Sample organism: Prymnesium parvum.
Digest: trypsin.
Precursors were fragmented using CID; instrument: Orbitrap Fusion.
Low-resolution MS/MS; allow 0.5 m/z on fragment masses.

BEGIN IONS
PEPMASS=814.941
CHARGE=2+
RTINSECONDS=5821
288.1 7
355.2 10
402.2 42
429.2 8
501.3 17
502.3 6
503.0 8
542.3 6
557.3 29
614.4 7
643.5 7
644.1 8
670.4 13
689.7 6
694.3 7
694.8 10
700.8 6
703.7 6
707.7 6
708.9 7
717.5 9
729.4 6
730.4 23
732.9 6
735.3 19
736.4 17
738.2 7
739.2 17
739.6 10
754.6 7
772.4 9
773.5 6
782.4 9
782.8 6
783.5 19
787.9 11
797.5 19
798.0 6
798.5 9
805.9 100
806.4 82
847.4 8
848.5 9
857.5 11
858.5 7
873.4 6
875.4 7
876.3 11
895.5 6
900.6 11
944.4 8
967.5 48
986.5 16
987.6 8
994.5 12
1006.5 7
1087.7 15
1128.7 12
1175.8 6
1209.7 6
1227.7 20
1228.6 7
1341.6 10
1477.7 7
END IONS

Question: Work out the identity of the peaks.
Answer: y2 = 288.1, y3 = 402.2, y4 = 501.3, y5 = 614.4, y6 = 729.4, y7 = 857.5, y8 = 986.5, y9 = 1087.7, y12^2+ = 708.9, b4 = 429.2, b5 = 542.3, b6 = 643.5, b7 = 772.4, b8 = 900.6, b10 = 1128.7, b11 = 1227.7, b12 = 1341.6, b7-H2O = 754.6, b11-H2O = 1209.7, precursor-H2O^2+ = 805.9, y4 M+1 = 502.3, b7 M+1 = 773.5, y7 M+1 = 858.5, y8 M+1 = 987.6, b11 M+1 = 1228.6

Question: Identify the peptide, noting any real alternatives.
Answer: VITDLTEQDLVNLR (99%)

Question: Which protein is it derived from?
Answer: MI domain-containing protein (AB1Y20_022124, A0AB34JGB4), residues 435 to 448.

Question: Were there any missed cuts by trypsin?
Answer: There are none.